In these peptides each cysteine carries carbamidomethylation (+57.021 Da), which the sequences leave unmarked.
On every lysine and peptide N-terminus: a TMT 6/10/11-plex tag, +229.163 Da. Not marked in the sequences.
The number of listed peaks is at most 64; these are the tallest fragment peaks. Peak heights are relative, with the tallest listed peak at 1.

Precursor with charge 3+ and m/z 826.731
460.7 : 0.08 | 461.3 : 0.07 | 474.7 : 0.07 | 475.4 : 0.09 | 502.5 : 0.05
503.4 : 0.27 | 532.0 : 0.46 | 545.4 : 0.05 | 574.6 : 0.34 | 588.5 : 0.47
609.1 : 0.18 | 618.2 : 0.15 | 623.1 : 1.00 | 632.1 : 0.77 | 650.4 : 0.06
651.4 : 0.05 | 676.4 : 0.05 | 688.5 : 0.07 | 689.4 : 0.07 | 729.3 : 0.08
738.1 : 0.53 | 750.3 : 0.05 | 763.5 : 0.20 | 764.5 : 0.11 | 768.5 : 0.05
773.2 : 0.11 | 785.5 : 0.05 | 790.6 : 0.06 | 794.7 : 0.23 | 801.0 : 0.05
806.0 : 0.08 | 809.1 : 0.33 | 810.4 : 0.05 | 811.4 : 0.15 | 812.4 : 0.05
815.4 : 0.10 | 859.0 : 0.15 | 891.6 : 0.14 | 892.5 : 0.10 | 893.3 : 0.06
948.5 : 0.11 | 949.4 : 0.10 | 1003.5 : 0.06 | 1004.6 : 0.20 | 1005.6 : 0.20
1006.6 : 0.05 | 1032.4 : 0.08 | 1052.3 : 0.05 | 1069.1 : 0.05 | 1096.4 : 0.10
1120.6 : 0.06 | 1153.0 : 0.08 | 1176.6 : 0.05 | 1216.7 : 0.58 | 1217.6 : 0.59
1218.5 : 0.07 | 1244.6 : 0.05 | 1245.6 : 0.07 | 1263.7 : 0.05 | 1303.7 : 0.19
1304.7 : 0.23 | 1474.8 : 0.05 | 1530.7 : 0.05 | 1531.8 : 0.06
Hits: no reliable match

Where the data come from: The sample comes from Homo sapiens. Conditions of this sample: run type: fraction series; strain: Jurkat; material: cells; health: T-cell acute lymphoblastic leukemia cell line; time: 4 hours; tmt channels: vehicle (DMSO) x3, ALV1 1 µM, ALV2 1 µM; fraction: 22. The peptides result from digestion with trypsin. Which instrument and fragmentation? Orbitrap Fusion Lumos and CID. Fragments were measured at unit resolution, so match them within 0.5 m/z.